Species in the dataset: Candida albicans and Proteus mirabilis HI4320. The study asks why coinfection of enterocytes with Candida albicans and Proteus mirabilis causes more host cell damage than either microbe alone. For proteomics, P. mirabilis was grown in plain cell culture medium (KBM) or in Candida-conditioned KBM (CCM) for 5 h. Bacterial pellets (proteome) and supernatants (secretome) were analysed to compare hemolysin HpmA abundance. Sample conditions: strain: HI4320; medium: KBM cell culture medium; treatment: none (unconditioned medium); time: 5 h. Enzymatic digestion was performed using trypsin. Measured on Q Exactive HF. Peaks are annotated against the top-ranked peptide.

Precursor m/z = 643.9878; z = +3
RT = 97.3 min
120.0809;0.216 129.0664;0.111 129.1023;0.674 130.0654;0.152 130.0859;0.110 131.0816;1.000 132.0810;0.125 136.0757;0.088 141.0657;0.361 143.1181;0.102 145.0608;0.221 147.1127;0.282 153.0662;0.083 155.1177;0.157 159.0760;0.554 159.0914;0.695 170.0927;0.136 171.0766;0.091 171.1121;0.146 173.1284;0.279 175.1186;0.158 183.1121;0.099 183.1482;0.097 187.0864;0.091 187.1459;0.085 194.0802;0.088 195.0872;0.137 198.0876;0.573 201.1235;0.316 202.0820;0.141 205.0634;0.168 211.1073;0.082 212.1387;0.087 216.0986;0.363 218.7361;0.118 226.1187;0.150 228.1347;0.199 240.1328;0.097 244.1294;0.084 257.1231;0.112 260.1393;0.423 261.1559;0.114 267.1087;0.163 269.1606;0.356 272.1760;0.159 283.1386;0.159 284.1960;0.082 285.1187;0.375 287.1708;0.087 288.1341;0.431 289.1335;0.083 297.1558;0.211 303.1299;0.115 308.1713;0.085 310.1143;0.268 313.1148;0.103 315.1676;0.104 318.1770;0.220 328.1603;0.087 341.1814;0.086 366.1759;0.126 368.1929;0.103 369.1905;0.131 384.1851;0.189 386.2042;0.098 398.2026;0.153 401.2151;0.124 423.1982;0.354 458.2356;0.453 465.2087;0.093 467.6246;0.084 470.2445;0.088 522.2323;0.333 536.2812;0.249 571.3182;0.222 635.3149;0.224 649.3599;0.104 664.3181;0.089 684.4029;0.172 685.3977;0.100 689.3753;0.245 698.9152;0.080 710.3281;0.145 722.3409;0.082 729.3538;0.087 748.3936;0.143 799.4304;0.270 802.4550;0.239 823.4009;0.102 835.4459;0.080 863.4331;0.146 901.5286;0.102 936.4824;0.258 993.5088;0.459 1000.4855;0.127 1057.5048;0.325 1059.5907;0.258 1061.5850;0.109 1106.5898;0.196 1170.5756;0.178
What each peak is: 147.1127 -> y1, 261.1559 -> y2, 131.0816 -> y2^2, 318.1770 -> y3, 465.2087 -> y4, 522.2323 -> y5, 635.3149 -> y6, 748.3936 -> y7, 863.4331 -> y8, 1000.4855 -> y9, 1057.5048 -> y10, 1170.5756 -> y11, 729.3538 -> y13^2, 159.0760 -> b2, 216.0986 -> b3, 129.1023 -> y1-H2O, 130.0859 -> y1-NH3, 244.1294 -> y2-NH3, 401.2151 -> y4-CH4SO, 458.2356 -> y5-CH4SO, 571.3182 -> y6-CH4SO, 684.4029 -> y7-CH4SO, 799.4304 -> y8-CH4SO, 936.4824 -> y9-CH4SO, 993.5088 -> y10-CH4SO, 1106.5898 -> y11-CH4SO, 141.0657 -> b2-H2O, 198.0876 -> b3-H2O, 202.0820 -> int SGG, 284.1960 -> int LLG, 303.1299 -> int SGGT, 308.1713 -> int LGH, 310.1143 -> int GHD, 366.1759 -> int HDL, 423.1982 -> int LGHD, 159.0914 -> W immonium
Interpretation: ASGGTVTWLGHDLLGM(ox)GNK
P(correct): 99%
Modifications: oxidation on M16
Theoretical neutral mass: 1928.9414 Da
Mass error: +0.1 ppm
Matched intensity: 51%
Protein: Oligopeptide ABC transporter, ATP-binding protein (oppF, B4EXA6)
Residues: 77-95
Protein's organism: Proteus mirabilis
Neutral mass: 1928.942 Da
Order not fixed by the main ion series: A1-S2, G4-V6, T7-W8
Likely also present: VQSAVLGLVNMR (2+), giving 175.1186 -> y1, 228.1347 -> b2, 315.1676 -> b3, 386.2042 -> b4, 689.3753 -> y6, 802.4550 -> y7, 901.5286 -> y8, 1059.5907 -> y10